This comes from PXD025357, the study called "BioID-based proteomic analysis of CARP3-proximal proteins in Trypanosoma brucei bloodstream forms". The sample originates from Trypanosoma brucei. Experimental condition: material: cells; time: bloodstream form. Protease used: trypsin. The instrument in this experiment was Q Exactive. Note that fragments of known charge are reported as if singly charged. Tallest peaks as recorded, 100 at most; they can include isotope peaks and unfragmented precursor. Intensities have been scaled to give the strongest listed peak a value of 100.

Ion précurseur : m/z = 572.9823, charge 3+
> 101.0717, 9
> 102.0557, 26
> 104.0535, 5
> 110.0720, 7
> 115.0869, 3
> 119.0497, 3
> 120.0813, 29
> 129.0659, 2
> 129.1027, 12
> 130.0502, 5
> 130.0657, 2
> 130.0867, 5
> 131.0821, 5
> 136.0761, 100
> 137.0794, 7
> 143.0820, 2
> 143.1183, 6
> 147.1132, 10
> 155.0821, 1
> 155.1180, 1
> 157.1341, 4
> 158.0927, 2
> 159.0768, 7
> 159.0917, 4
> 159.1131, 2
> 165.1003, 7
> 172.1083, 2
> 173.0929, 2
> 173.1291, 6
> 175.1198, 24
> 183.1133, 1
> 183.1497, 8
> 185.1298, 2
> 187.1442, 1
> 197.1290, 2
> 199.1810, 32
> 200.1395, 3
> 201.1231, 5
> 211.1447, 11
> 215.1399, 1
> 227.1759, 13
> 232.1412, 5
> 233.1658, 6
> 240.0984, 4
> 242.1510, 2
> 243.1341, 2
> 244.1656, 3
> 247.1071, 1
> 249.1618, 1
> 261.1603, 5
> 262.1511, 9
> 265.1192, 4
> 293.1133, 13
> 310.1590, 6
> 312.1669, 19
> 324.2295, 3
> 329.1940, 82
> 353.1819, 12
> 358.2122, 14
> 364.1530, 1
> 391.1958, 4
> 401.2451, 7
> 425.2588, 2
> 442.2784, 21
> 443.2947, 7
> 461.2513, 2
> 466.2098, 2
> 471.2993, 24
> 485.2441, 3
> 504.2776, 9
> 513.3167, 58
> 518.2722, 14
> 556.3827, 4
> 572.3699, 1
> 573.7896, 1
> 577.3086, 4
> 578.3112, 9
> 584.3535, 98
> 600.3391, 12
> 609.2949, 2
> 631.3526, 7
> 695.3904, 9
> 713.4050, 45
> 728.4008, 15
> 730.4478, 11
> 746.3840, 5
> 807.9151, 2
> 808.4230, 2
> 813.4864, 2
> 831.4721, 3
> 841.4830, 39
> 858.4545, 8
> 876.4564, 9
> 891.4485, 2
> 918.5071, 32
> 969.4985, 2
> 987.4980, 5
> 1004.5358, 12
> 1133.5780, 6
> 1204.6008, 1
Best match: IPLFIEQYEAALPGR - very high
Mods: none
Formula: C81H125N19O22
Calculated mass: 1715.9247 Da
Mass error: +0.2 ppm
Matched intensity: 70%
Backbone bonds with an ion: 11 of 14
Protein match: non-specific serine/threonine protein kinase (Tb05.26K5.430, Q57ZV8)
Position in protein: 758-772
Organism: Trypanosoma brucei
Order not fixed by the main ion series: I1-P2, I5-Q7
Annotated peaks: 136.0761 [immonium Y], 584.3535 [y6], 329.1940 [y3], 513.3167 [y5], 713.4050 [y7], 841.4830 [b7], 120.0813 [immonium F], 102.0557 [immonium E], 175.1198 [y1], 471.2993 [b4], 442.2784 [y4], 312.1669 [y3-NH3], 728.4008 [internal PLFIEQ], 358.2122 [internal PLF], 293.1133 [internal YE], 1004.5358 [b8], 600.3391 [internal PLFIE], 211.1447 [b2], 101.0717 [immonium Q], 876.4564 [y8], 695.3904 [y7-H2O], 858.4545 [y8-H2O], 183.1497 [a2], 165.1003 [y3^2], 137.0794 [immonium Y M+1], 1133.5780 [b9], 233.1658 [internal LF-CO], 261.1603 [internal LF], 987.4980 [y9-NH3], 232.1412 [y2], 157.1341 [internal AL-CO], 265.1192 [internal YE-CO], 324.2295 [b3], 115.0869 [internal AA-CO], 143.0820 [internal AA], 185.1298 [internal AL], 243.1341 [internal IE], 813.4864 [a7], 158.0927 [y1-NH3], 155.0821 [internal PG], 364.1530 [internal YEA], 215.1399 [internal IE-CO]